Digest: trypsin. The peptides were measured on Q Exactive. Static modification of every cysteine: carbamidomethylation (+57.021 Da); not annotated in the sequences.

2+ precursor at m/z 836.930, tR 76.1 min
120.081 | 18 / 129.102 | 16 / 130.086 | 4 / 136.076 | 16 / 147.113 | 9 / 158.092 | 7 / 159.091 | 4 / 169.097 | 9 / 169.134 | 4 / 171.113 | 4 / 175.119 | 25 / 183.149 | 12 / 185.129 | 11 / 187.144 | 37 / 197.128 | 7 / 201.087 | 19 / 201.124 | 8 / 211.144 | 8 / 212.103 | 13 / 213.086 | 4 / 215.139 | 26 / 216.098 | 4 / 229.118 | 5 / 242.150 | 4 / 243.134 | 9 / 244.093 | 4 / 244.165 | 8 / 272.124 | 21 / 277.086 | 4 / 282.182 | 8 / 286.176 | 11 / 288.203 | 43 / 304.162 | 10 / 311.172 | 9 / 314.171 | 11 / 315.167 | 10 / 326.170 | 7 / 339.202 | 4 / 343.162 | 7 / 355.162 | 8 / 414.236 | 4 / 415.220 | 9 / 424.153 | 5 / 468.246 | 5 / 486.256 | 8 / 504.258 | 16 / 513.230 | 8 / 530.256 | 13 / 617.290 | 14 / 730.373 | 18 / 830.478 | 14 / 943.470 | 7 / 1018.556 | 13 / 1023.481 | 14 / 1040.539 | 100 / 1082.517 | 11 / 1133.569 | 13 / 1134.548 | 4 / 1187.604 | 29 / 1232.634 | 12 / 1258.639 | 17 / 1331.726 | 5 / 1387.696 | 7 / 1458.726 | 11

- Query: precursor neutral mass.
  Using (m/z − 1.00728) × 2, the mass is 1671.845 Da.

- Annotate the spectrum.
  175.119: y1 +R, 304.162: y2 +E, 530.256: y4 +PE, 617.290: y5 +S, 1040.539: y9, 1187.604: y10 +F, 1258.639: y11 +A, 1387.696: y12 +E, 1458.726: y13 +A, 215.139: b2 +TI, 286.176: b3 +A, 415.220: b4 +E, 486.256: b5 +A, 730.373: b7 +FP, 158.092: y1-NH3, 513.230: y4-NH3, 197.128: b2-H2O, 468.246: b5-H2O, 187.144: a2, 185.129: int(IA), 201.087: int(AE), 201.124: int(LS), 212.103: int(PN), 272.124: int(AEA), 311.172: int(PNV), 314.171: int(IAE), 414.236: int(NVLS), 120.081: F immonium

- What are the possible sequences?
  {"TIAEAFPNVLSPEER": 0.99}

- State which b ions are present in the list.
  b2, b3, b4, b5 and b7.

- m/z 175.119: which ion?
  That peak, m/z 175.119, is y1: the last residue (R), charge 1+.

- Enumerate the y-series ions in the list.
  y1, y2, y4, y5, y9, y10, y11, y12 and y13.